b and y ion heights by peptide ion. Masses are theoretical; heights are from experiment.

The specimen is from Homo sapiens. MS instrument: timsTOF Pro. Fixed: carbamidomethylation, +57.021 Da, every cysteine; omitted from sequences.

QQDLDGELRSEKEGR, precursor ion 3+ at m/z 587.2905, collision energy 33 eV
431.230 77 y7(2+)
487.773 62 y8(2+)
489.278 56 y4
552.294 65 y9(2+)
580.805 67 y10(2+)
638.318 79 y11(2+)
705.353 44 y6
752.374 100 y13(2+)

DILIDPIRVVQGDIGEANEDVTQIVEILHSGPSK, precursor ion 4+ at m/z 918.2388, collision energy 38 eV
229.118 67 b2
331.198 70 y3
342.202 83 b3
388.219 35 y4
455.286 38 b4
468.779 56 b8(2+)
518.313 79 b9(2+)
567.848 35 b10(2+)
570.313 100 b5
612.310 82 y6
631.877 5 b11(2+)
654.370 45 y12(2+)
660.388 42 b12(2+)
667.366 28 b6
704.893 39 y13(2+)
717.901 47 b13(2+)
725.394 18 y7
754.428 39 y14(2+)
774.443 31 b14(2+)
802.954 62 b15(2+)
811.941 38 y15(2+)
838.478 22 y8
867.475 51 b16(2+)
876.462 34 y16(2+)
933.484 33 y17(2+)
936.551 58 b8
967.521 18 y9
969.002 26 y18(2+)
1033.524 52 y19(2+)
1035.620 45 b9
1062.034 56 y20(2+)
1066.589 34 y10
1118.576 19 y21(2+)
1134.688 25 b10
1176.090 48 y22(2+)
1179.673 62 y11
1204.601 41 y23(2+)
1268.630 44 y24(2+)
1307.732 10 y12
1408.779 46 y13
1507.848 20 y14

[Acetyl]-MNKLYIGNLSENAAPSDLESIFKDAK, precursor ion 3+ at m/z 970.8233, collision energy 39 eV
416.196 24 b3
529.280 63 b4
692.344 69 b5
721.424 100 y6
745.869 91 b13(2+)
805.428 49 b6
976.492 7 b8
1053.521 57 y20(2+)
1095.523 65 b20(2+)
1191.595 74 y22(2+)
1420.732 45 y13
1491.769 33 y14

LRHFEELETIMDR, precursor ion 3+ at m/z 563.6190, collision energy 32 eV
342.185 71 b5(2+)
406.706 34 b6(2+)
407.251 48 b3
421.186 28 y3
463.248 37 b7(2+)
534.270 44 y4
554.320 19 b4
635.318 100 y5
683.362 38 b5
700.356 28 b11(2+)
764.361 67 y6
812.405 27 b6
877.445 42 y7
925.489 45 b7

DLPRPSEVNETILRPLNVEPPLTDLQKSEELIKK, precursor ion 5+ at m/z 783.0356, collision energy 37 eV
398.203 29 b7(2+)
569.280 62 b10(2+)
630.419 28 y5
665.882 47 y11(2+)
666.357 44 b6
759.461 33 y6
795.400 100 b7
810.939 35 b14(2+)
821.475 33 y14(2+)
846.493 27 y7
870.001 44 y15(2+)
894.468 38 b8
973.029 30 b17(2+)
1008.511 17 b9
1087.084 43 b19(2+)
1431.805 23 y12

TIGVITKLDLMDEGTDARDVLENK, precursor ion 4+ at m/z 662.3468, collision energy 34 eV
215.139 59 b2
472.762 67 y8(2+)
503.282 63 y4
602.351 37 y5
609.310 100 y11(2+)
715.384 63 b13(2+)
717.378 49 y6
731.344 59 y13(2+)
796.865 71 y14(2+)
853.407 24 y15(2+)
873.479 70 y7
910.920 68 y16(2+)
967.462 74 y17(2+)
1031.510 35 y18(2+)
1082.034 32 y19(2+)
1217.612 40 y11
1346.655 48 y12

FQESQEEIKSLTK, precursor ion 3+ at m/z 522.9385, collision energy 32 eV
448.277 100 y4
576.372 39 y5
620.267 26 b5
689.456 30 y6
818.498 34 y7
878.353 55 b7
1075.599 30 y9

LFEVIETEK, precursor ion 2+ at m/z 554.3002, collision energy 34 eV
377.203 34 y3
390.202 99 b3
489.271 94 b4
506.246 100 y4
619.330 22 y5
718.398 72 y6
847.441 89 y7
994.509 55 y8

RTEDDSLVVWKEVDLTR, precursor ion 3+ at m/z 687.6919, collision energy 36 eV
430.745 82 y7(2+)
502.226 54 b4
523.785 70 y8(2+)
573.319 85 y9(2+)
603.346 72 y5
704.285 100 b6
732.389 41 y6
817.369 33 b7
860.484 54 y7
916.437 20 b8
1015.505 21 b9
1046.563 36 y8
1145.631 33 y9
1201.585 41 b10

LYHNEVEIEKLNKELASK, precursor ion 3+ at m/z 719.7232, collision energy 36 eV
234.145 67 y2
414.214 69 b3
628.320 95 b10(2+)
636.880 100 y11(2+)
750.935 82 y13(2+)
756.367 47 b6
789.446 55 y7
872.478 74 y15(2+)
885.410 85 b7
902.531 22 y8
926.994 72 b15(2+)
941.007 78 y16(2+)
998.494 52 b8
1159.668 24 y10
1255.632 28 b10

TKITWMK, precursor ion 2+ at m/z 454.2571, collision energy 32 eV
278.153 100 y2
464.233 44 y3
565.280 51 y4
678.364 70 y5
806.459 48 y6

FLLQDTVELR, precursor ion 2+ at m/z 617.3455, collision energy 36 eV
261.160 29 b2
288.203 48 y2
417.246 38 y3
516.314 25 y4
617.362 38 y5
732.389 81 y6
860.447 100 y7
946.488 4 b8
973.531 38 y8
1086.615 35 y9

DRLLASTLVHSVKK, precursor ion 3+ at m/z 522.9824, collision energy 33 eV
385.219 50 b3
461.308 38 y4
498.303 78 b4
569.341 46 b5
597.336 98 b11(2+)
598.367 100 y5
648.406 55 y12(2+)
656.373 60 b6
697.436 41 y6
757.420 52 b7
810.520 40 y7
870.504 36 b8
911.567 37 y8
969.573 53 b9